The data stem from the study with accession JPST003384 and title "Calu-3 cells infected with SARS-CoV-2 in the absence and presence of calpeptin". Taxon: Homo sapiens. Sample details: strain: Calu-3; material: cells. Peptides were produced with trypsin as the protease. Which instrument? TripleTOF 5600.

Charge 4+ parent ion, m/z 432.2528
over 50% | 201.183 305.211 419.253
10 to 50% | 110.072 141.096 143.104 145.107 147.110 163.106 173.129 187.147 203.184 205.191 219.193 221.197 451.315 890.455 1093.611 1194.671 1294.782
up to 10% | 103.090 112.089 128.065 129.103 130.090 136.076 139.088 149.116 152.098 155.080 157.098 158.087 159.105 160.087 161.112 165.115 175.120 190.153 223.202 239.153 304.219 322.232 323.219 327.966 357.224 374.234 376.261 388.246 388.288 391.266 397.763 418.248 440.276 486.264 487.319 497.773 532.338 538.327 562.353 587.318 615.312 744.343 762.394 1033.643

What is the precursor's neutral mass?
M = (m/z − 1.00728) × 4 = 1724.982 Da.

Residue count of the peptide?
Its length is 9 residues.

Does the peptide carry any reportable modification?
Yes, the peptide is modified: an iTRAQ 8-plex tag on the N-terminus and an iTRAQ 8-plex tag on K9.

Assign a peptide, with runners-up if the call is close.
#1 [iTRAQ8plex]-NITVREEEK[iTRAQ8plex]	0.99

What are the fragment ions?
| m/z | ion |
|---|---|
| 451.32 | y1 |
| 497.77 | y5²⁺ |
| 1093.61 | y6 |
| 419.25 | b1 |
| 532.34 | b2 |
| 562.35 | y2-H2O |
| 357.22 | internal TVR |
| 486.26 | internal TVRE |
| 305.21 | tag ion |

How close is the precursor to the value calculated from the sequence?
The calculated m/z comes out at 432.2543, for an error of -3.5 ppm.

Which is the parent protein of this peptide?
U5 small nuclear ribonucleoprotein 200 kDa helicase (SNRNP200, O75643), residues 1026 to 1034.